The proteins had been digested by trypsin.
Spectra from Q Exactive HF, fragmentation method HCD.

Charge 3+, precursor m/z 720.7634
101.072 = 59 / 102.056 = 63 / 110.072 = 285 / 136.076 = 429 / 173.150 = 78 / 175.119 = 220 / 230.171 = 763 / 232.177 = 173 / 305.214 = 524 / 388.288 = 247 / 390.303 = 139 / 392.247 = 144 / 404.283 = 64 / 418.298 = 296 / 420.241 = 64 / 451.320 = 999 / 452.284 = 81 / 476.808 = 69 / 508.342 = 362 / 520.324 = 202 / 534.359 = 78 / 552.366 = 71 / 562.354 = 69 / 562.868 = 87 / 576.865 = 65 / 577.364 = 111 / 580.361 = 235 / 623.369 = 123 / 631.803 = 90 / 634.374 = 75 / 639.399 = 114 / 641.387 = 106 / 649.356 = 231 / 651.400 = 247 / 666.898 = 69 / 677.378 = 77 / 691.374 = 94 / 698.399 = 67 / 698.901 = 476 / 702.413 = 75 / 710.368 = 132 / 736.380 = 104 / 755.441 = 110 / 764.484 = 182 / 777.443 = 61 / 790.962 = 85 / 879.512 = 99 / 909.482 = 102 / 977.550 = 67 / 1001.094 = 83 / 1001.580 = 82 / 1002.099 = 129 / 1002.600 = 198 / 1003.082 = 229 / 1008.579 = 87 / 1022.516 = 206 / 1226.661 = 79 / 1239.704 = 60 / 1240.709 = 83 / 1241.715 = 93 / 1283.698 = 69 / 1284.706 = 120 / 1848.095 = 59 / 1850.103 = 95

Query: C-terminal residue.
Lysine [K].

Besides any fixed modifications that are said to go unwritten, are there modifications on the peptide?
Yes, the peptide bears a TMTpro tag on the N-terminus, a TMTpro tag on K1 and a TMTpro tag on K12.

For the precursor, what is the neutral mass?
Evaluating 3 × (m/z − 1.00728) gives 2159.268 Da.

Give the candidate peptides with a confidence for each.
[TMTpro]-K[TMTpro]GGTSIEDLAEK[TMTpro]
Confidence: 99%
Close rivals: none

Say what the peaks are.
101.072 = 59 ? / 102.056 = 63 imm E / 110.072 = 285 ? / 136.076 = 429 ? / 173.150 = 78 ? / 175.119 = 220 ? / 230.171 = 763 ? / 232.177 = 173 ? / 305.214 = 524 intact tag / 388.288 = 247 ? / 390.303 = 139 ? / 392.247 = 144 ? / 404.283 = 64 ? / 418.298 = 296 ? / 420.241 = 64 ? / 451.320 = 999 y1 / 452.284 = 81 ? / 476.808 = 69 b4(2+) / 508.342 = 362 ? / 520.324 = 202 b5(2+) / 534.359 = 78 ? / 552.366 = 71 ? / 562.354 = 69 y2-18 / 562.868 = 87 ? / 576.865 = 65 b6(2+) / 577.364 = 111 ? / 580.361 = 235 y2 / 623.369 = 123 ? / 631.803 = 90 ? / 634.374 = 75 y3-17 / 639.399 = 114 ? / 641.387 = 106 b7(2+) / 649.356 = 231 ? / 651.400 = 247 y3 / 666.898 = 69 ? / 677.378 = 77 ? / 691.374 = 94 ? / 698.399 = 67 ? / 698.901 = 476 b8(2+) / 702.413 = 75 ? / 710.368 = 132 ? / 736.380 = 104 ? / 755.441 = 110 b9(2+) / 764.484 = 182 y4 / 777.443 = 61 ? / 790.962 = 85 b10(2+) / 879.512 = 99 y5 / 909.482 = 102 ? / 977.550 = 67 ? / 1001.094 = 83 ? / 1001.580 = 82 ? / 1002.099 = 129 ? / 1002.600 = 198 ? / 1003.082 = 229 ? / 1008.579 = 87 ? / 1022.516 = 206 ? / 1226.661 = 79 ? / 1239.704 = 60 ? / 1240.709 = 83 ? / 1241.715 = 93 ? / 1283.698 = 69 ? / 1284.706 = 120 ? / 1848.095 = 59 ? / 1850.103 = 95 ?

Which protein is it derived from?
Succinate--CoA ligase [ADP-forming] subunit beta, mitochondrial (At2g20420, O82662), residues 162 to 173; the same sequence is also encoded elsewhere (other genes: 2).

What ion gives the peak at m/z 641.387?
The peak at m/z 641.387 comes from b7(2+), that is, the first 7 residues (KGGTSIE), charge 2+.